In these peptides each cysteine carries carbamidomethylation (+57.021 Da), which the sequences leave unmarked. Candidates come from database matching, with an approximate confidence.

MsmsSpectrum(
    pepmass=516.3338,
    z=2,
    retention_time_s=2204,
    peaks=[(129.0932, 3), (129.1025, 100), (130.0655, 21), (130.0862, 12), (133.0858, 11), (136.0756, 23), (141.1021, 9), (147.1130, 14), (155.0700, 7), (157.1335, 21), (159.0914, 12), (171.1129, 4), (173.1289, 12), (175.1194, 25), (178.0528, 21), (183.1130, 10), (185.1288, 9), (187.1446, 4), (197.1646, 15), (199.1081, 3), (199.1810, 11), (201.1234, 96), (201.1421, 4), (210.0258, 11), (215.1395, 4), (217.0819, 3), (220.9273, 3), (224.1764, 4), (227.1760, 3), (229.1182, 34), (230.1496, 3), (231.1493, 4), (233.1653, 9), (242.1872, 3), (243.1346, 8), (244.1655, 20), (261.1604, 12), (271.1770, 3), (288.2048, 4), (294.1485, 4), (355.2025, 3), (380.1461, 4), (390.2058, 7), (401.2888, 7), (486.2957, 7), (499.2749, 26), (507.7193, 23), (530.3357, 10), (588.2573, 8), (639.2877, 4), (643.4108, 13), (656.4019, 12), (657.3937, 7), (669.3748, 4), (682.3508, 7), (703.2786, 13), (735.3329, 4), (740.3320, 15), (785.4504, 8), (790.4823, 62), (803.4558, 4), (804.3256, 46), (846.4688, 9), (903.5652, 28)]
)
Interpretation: KIFLELIR
Estimated confidence: 99%
Alternative assignments: n/a
Matched intensity: 17%
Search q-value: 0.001
From protein: RCR-type E3 ubiquitin transferase (DDB_G0284853, Q54P29)
Position in protein: 2719-2726
Stretches of unproven order: none
Labelled peaks: y1 at 175.12; b2-H2O at 224.18; b2 at 242.19; y2-NH3 at 271.18; y2 at 288.20; y3 at 401.29; y4 at 530.34; y5 at 643.41; y6 at 790.48; y7 at 903.57

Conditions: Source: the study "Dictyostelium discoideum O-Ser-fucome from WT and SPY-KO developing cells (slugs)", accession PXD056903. Origin (species): Dictyostelium discoideum. Experimental condition: strain: AX3; genotype: wild type; treatment: immunoprecipitation with anti-O-Ser-fucose antibody; extract: anti-FOS immunoprecipitate. Protease used: trypsin. Which instrument and fragmentation? Q Exactive Plus and HCD.